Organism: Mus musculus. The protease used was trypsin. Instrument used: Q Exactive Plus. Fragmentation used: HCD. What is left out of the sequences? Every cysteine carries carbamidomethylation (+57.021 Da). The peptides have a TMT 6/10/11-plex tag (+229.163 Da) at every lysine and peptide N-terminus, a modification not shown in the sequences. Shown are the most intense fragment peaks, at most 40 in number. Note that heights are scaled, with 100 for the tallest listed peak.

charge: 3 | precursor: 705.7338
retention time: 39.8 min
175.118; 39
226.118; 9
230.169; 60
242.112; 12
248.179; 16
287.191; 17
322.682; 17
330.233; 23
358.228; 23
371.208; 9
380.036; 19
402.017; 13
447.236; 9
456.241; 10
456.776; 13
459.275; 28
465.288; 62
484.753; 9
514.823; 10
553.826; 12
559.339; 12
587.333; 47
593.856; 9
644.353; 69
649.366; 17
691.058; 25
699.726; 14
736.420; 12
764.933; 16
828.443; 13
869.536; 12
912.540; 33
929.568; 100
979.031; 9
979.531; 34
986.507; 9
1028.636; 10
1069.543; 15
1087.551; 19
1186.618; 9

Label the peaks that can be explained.
y1 = 175.118, y6 = 929.568, y6++ = 465.288, y7 = 1028.636, y7++ = 514.823, y9++ = 593.856, y12++ = 736.420, y13++ = 764.933, b1 = 287.191, b2 = 358.228, b3 = 459.275, b4 = 587.333, b5 = 644.353, b7 = 828.443, b9 = 986.507, b10 = 1087.551, b11 = 1186.618, y6-NH3 = 912.540, y6-NH3++ = 456.776, b10-H2O = 1069.543, a2 = 330.233, a4 = 559.339, prec-H2O+++ = 699.726, internal PQ = 226.118, internal GPS = 242.112, intact tag = 230.169

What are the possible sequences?
GATQGPSTGTVPQATKR
Estimated confidence: almost certain

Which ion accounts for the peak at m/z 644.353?
What appears at m/z 644.353 is b5, namely the first 5 residues (GATQG), charge 1+.